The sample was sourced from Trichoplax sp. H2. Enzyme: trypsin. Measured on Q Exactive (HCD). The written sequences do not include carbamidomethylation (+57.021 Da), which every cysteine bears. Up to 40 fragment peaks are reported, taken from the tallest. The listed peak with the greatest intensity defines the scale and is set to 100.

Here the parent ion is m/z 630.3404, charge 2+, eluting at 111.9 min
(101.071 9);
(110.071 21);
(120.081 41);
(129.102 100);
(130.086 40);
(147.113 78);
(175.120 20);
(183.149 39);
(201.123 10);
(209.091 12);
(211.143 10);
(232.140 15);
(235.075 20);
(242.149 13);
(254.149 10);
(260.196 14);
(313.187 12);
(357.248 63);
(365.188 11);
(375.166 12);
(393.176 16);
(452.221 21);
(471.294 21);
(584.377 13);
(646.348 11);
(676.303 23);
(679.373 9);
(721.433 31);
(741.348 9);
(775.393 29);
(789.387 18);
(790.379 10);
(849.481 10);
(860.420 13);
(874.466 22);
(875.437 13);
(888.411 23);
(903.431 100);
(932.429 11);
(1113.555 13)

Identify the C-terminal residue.
Lysine, written K.

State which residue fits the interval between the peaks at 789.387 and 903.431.
The distance between the peaks is 114.044, which fits the residue mass of asparagine (N), 114.043.

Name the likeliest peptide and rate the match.
[-17.0265]-QPTTQHLNPIK
Match probability: 0.99

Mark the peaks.
101.07 [Imm-Q]; 110.07 [Imm-H]; 129.10 [y_1-H2O]; 130.09 [y_1-NH3]; 147.11 [y_1]; 183.15 [PI-CO internal]; 209.09 [b_2]; 211.14 [PI internal]; 260.20 [y_2]; 357.25 [y_3]; 393.18 [b_4-H2O]; 452.22 [b_8++]; 471.29 [y_4]; 584.38 [y_5]; 676.30 [b_6]; 721.43 [y_6]; 789.39 [b_7]; 875.44 [a_8]; 903.43 [b_8]; 1113.56 [b_10]

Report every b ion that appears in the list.
b2, b6, b7, b8 and b10.

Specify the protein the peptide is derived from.
2-hydroxyacyl-CoA lyase 2 (TRIADDRAFT_51690, B3RKI2, Trichoplax adhaerens), residues 462 to 472.